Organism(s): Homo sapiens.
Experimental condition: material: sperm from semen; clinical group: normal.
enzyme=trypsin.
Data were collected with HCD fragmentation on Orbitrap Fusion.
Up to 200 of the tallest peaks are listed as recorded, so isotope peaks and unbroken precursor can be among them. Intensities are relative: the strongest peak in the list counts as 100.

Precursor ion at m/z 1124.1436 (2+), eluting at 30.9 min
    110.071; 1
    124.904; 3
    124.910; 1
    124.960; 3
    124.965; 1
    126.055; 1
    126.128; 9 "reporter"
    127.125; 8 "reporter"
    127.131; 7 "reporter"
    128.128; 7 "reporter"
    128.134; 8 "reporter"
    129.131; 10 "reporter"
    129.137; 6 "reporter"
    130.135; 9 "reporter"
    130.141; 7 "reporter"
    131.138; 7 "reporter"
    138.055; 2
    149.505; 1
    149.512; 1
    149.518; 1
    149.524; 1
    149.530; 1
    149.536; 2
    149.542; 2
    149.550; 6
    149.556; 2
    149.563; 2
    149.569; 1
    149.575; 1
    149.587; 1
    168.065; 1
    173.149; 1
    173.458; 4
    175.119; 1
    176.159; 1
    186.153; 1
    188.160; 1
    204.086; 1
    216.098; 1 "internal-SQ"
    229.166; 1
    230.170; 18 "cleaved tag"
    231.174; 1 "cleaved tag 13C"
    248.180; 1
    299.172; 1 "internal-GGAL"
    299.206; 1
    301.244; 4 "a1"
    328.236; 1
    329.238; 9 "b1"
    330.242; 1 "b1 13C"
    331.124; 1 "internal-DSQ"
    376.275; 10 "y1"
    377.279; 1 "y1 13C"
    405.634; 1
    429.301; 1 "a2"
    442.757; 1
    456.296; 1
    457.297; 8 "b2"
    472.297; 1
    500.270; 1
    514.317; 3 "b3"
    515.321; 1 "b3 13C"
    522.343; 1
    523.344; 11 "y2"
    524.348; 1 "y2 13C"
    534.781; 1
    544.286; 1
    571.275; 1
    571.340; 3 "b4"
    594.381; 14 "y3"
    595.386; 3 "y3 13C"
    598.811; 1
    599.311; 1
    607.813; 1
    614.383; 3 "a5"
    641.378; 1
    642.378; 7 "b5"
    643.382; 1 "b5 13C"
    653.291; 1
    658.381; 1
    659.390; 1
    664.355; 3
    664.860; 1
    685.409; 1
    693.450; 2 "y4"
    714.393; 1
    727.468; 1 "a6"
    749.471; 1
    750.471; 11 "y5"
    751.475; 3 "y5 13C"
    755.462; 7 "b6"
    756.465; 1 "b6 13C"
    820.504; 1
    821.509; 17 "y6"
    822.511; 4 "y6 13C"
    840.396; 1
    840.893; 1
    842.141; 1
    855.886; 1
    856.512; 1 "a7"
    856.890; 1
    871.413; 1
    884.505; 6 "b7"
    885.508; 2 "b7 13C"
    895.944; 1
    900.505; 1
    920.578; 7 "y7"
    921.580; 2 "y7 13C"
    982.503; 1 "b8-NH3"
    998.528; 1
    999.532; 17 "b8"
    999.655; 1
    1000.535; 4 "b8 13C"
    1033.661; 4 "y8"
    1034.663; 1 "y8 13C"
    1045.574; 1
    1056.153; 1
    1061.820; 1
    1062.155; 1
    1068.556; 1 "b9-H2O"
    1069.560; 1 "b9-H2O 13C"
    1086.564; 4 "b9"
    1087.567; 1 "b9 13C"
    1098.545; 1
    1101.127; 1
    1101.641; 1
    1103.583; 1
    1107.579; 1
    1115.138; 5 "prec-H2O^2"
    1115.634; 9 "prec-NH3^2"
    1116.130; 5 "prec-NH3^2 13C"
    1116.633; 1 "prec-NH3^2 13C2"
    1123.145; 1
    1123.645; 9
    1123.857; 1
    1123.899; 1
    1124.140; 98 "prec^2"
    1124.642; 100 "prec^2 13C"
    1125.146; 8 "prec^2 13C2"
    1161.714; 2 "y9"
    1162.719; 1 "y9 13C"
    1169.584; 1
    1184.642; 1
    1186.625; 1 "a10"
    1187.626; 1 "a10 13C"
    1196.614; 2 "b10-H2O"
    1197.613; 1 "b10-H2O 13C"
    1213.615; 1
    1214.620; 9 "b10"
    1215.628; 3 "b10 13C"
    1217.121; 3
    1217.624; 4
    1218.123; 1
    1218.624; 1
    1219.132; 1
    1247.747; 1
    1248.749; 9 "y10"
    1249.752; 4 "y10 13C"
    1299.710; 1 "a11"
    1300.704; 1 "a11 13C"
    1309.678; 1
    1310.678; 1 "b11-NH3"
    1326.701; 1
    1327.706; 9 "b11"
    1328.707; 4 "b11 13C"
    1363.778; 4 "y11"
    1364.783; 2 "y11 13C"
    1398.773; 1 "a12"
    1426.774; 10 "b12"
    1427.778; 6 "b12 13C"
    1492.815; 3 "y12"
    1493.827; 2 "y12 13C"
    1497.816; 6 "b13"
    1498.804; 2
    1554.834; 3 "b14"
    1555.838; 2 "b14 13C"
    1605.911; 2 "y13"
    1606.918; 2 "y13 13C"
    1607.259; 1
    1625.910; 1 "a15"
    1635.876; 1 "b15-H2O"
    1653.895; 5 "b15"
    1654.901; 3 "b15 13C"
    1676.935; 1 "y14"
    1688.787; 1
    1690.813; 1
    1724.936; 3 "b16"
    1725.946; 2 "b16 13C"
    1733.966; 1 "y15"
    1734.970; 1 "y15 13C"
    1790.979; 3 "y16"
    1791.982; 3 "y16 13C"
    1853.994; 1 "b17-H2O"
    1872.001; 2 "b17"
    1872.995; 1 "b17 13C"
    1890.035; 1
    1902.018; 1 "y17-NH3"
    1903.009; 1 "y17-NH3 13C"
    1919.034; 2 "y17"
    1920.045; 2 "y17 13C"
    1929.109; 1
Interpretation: (+229.16)-VQGGALEDSQLVAGVAFK(+229.16)
Chance of being right: 0.99
Molecular formula: C95[13C]8H169N23[15N]2O30; Mass error: +2.2 ppm; Explained intensity: 85%; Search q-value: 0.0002; From protein: T-complex protein 1 subunit eta (CCT7, Q99832); Location: 200-217; Protein's organism: Homo sapiens; Measured neutral mass: 2246.273 Da; Residues whose order the peaks leave open: none